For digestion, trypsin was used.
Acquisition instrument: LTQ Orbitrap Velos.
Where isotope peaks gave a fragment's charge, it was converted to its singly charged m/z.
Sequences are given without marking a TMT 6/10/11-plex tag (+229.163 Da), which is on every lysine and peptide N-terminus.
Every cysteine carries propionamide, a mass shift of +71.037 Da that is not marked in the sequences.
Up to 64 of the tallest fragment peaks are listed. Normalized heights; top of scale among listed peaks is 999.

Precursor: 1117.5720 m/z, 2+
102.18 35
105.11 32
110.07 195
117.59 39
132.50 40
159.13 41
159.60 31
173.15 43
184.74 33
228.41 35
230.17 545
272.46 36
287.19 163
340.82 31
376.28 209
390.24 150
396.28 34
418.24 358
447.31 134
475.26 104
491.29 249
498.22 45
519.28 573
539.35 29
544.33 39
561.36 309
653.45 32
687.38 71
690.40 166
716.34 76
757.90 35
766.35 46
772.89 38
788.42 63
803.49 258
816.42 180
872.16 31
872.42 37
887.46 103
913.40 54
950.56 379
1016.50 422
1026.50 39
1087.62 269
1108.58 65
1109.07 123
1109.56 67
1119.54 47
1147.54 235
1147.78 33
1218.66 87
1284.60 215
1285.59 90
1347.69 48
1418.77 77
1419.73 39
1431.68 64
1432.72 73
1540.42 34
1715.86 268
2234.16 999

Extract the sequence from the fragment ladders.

The precursor sits at m/z 1117.5720 with charge 2+, so the neutral mass is 2233.129 Da.

y series, read from the C-terminus, starting from water plus a proton (19.018):
y1 376.28: +357.26 = K(+229.16)
y2 447.31: +71.03 = A
y3 561.36: +114.05 = N
y4 690.40: +129.04 = E
y5 803.49: +113.09 = L/I
y6 950.56: +147.07 = F
y7 1087.62: +137.06 = H
y8 1218.66: +131.04 = M
y9 1347.69: +129.03 = E
y? 1715.86: +368.17 = an unresolved gap
Final y -> MH+: 518.28 = an unresolved gap

b series, N-terminal end first, starting from the mass of a proton (1.007):
b1 287.19: +286.18 = G with the terminal +229.16
b2 418.24: +131.05 = M
b3 519.28: +101.04 = T
b5 687.38: +168.10 = maybe A + P; order not shown
b6 816.42: +129.04 = E
b7 887.46: +71.04 = A
b8 1016.50: +129.04 = E
b9 1147.54: +131.04 = M
b10 1284.60: +137.06 = H
b11 1431.68: +147.08 = F

Sequence with mass gaps: GMT<gap 168.10>EAEMHFLENAK. Each L may be isoleucine.

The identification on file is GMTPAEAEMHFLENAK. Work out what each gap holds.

168.10: PA, 168.090 by calculation
Peptide mass: 2233.128 Da (calculated).

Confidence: very strong, 99%
Interpreted peaks: 110.07 -> imm(H) | 230.17 -> whole tag | 287.19 -> b1 | 376.28 -> y1 | 390.24 -> a2 | 418.24 -> b2 | 447.31 -> y2 | 491.29 -> a3 | 519.28 -> b3 | 544.33 -> y3-NH3 | 561.36 -> y3 | 687.38 -> b5 | 690.40 -> y4 | 716.34 -> b11++ | 772.89 -> b12++ | 803.49 -> y5 | 816.42 -> b6 | 887.46 -> b7 | 950.56 -> y6 | 1016.50 -> b8 | 1087.62 -> y7 | 1108.58 -> precursor-H2O++ | 1109.07 -> precursor-NH3++ | 1147.54 -> b9 | 1218.66 -> y8 | 1284.60 -> b10 | 1347.69 -> y9 | 1418.77 -> y10 | 1431.68 -> b11 | 1715.86 -> y13 | 2234.16 -> precursor